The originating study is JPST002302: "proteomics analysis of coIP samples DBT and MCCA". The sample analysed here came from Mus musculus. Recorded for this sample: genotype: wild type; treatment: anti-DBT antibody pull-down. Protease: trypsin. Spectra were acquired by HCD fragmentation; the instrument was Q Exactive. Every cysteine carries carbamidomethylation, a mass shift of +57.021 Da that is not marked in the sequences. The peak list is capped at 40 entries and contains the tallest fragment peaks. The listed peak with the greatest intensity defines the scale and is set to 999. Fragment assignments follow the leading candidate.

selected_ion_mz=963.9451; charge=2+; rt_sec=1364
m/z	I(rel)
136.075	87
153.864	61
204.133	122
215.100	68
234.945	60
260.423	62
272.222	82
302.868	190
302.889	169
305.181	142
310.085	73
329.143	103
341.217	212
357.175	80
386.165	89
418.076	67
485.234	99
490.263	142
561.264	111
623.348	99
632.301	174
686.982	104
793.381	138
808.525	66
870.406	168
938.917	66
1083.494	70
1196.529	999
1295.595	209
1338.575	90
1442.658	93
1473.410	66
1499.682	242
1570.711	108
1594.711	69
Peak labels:
1196.529 y11+
1499.682 y14+
1295.595 y12+
632.301 b7+
490.263 y5+
305.181 y3+
204.133 y2+
1570.711 y15+
485.234 b6+
1442.658 y13+
1338.575 b13+
357.175 b4+
215.100 internal VD
Rank 1: AAVDAGFVPNDMQVGQTGK and a sodium ion in place of a proton (+21.982 Da), position not fixed by the fragments (confidence 90%)
Protein match: Electron transfer flavoprotein subunit alpha, mitochondrial (Etfa, Q99LC5); Residues: 250-268; Precursor neutral mass: 1925.876 Da